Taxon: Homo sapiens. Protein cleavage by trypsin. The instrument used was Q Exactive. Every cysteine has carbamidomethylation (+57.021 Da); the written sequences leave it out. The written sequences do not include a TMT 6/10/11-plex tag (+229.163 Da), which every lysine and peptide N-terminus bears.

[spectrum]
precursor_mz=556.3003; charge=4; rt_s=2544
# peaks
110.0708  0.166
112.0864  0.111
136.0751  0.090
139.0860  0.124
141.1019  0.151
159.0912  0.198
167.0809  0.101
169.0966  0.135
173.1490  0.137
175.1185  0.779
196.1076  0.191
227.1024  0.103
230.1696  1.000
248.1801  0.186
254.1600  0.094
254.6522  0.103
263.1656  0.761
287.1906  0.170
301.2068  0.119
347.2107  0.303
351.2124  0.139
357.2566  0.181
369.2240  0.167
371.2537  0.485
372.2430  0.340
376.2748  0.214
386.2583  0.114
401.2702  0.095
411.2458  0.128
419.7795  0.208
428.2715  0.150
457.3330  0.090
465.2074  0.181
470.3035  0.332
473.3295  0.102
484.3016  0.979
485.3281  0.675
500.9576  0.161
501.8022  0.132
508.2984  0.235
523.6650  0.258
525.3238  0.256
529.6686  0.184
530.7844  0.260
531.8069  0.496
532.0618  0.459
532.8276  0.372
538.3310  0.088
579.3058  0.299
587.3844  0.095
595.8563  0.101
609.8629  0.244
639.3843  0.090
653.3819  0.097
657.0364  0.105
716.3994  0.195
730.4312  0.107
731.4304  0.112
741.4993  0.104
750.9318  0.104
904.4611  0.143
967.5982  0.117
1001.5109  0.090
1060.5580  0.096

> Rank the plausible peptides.
GPKPEPPGSGS[Phospho]PAPPRR
Estimated probability: 0.90
Lower-ranked matches: GPKPEPPGS[Phospho]GSPAPPRR - 0.05
The site of the modification is ambiguous.

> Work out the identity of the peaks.
230.1696 whole tag, 484.3016 b5++, 175.1185 y1, 263.1656 y4++, 531.8069 precursor-H3PO4++++, 371.2537 b3++, 532.0618 precursor-H3PO4++++ 13C, 532.8276 b6++, 347.2107 y6++, 579.3058 y12-H3PO4++, 530.7844 y11-H3PO4++, 525.3238 y4, 609.8629 b8++, 508.2984 y4-NH3, 419.7795 b4++, 716.3994 b11-H3PO4++, 287.1906 b1, 141.1019 int(PA-CO), 428.2715 y3, 351.2124 int(PPR), 169.0966 int(PA), 411.2458 y3-NH3, 967.5982 b5, 112.0864 imm. R-NH3, 741.4993 b3, 227.1024 int(PE), 254.6522 y4-NH3++, 653.3819 b9++, 1060.5580 y11-H3PO4, 254.1600 int(PR)